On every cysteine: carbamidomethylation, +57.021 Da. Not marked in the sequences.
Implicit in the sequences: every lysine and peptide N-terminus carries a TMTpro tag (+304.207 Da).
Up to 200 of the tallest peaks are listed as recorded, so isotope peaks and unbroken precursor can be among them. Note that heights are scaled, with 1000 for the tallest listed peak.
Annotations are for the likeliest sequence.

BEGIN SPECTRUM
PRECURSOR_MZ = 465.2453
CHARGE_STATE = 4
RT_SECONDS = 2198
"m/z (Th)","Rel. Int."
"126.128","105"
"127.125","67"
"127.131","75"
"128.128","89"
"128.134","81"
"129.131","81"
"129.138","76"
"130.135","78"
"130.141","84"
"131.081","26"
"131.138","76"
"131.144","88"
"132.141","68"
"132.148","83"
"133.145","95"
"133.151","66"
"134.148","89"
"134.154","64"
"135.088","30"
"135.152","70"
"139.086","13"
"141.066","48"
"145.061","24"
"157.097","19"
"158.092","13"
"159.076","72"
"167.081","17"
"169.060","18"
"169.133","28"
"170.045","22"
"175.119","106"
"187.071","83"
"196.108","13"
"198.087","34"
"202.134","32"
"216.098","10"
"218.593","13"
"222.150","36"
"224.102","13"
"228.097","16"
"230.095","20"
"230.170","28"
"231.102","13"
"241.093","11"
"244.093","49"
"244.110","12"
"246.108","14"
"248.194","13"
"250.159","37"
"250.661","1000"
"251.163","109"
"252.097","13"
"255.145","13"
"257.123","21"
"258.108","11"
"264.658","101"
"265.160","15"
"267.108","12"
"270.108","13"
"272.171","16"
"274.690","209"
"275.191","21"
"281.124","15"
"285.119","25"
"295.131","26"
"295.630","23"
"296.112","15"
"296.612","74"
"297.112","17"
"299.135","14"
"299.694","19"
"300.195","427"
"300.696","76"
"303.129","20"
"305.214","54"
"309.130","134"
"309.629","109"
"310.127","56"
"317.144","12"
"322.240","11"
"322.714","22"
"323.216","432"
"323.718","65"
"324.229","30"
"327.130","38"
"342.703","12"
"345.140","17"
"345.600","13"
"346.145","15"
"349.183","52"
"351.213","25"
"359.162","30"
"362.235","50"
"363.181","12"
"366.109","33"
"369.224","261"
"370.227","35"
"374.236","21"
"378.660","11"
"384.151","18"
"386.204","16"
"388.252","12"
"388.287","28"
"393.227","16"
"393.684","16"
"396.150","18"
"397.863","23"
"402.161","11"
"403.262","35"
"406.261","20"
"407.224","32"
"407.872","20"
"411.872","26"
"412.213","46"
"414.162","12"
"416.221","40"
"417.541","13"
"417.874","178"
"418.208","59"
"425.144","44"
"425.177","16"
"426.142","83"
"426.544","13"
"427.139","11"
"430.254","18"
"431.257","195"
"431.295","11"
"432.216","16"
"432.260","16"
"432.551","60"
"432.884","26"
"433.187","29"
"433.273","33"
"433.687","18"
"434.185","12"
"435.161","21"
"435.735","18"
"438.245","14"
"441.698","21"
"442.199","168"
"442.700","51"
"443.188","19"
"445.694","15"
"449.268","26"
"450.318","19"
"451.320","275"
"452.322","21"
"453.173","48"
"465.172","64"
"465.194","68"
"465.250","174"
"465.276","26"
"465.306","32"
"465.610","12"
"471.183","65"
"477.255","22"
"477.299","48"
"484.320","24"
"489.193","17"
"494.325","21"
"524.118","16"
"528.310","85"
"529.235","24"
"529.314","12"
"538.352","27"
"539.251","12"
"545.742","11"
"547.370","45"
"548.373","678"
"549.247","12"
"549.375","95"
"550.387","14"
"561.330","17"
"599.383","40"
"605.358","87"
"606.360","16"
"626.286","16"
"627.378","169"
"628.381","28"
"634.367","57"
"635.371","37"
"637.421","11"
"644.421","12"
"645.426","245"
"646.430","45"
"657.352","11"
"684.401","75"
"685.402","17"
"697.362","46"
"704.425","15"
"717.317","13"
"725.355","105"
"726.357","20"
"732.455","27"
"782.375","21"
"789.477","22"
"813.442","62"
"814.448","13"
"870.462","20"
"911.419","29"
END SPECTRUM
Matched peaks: 451.320: y1, 548.373: y2, 274.690: y2++, 645.426: y3, 323.216: y3++, 732.455: y4, 789.477: y5, 362.235: b1, 529.235: b2, 626.286: b3, 725.355: b4, 782.375: b5, 911.419: b6, 431.257: b2-H3PO4, 528.310: b3-H3PO4, 627.378: b4-H3PO4, 684.401: b5-H3PO4, 813.442: b6-H3PO4, 870.462: b7-H3PO4, 697.362: a4, 198.087: int. GTG-H2O, 216.098: int. GTG, 228.097: int. TGS-H2O, 244.093: int. GEG, 246.108: int. TGS, 303.129: int. GTGS, 345.140: int. GEGT, 305.214: intact tag, 126.128: tag reporter, 127.125: tag reporter, 127.131: tag reporter, 128.128: tag reporter, 128.134: tag reporter, 129.131: tag reporter, 129.138: tag reporter, 130.135: tag reporter, 130.141: tag reporter, 131.138: tag reporter, 131.144: tag reporter, 132.141: tag reporter, 132.148: tag reporter, 133.145: tag reporter, 133.151: tag reporter, 134.148: tag reporter, 134.154: tag reporter, 135.152: tag reporter, 275.191: y2++ M+1, 323.718: y3++ M+1, 432.260: b2-H3PO4 M+1, 452.322: y1 M+1, 529.314: b3-H3PO4 M+1, 549.375: y2 M+1, 628.381: b4-H3PO4 M+1, 646.430: y3 M+1, 685.402: b5-H3PO4 M+1, 726.357: b4 M+1, 814.448: b6-H3PO4 M+1
Candidates, best first:
1) GS[+79.9663]PVGEGTGSPPK (99%)
Modified residues: phosphorylation on S2; Bonds covered: 11 of 12; Protein match: Alpha-adducin (ADD1, P35611); Location: 357-369; Neutral mass: 1856.952 Da; Cleavage: one end was not made by the enzyme; Order not fixed by the main ion series: G7-T8

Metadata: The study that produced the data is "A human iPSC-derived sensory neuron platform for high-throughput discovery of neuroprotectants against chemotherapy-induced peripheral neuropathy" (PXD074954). The sample was taken from Homo sapiens. The study builds a human iPSC-derived sensory neuron model of paclitaxel-induced axon degeneration and screens kinase inhibitors for neuroprotection, identifying STE20 kinases (MAP4K4, MINK1, TNIK) as targets. This dataset holds the 24 high-pH reversed-phase fractions of one TMTpro 18plex phosphoproteome multiplex, in which the compared conditions are mixed within each run. The sample: run type: fraction series; extract: Fe-NTA phosphopeptide enrichment; fraction: 2. Protease for the digest: trypsin. Mass spectrometer: Orbitrap Ascend. Fragmentation method: HCD.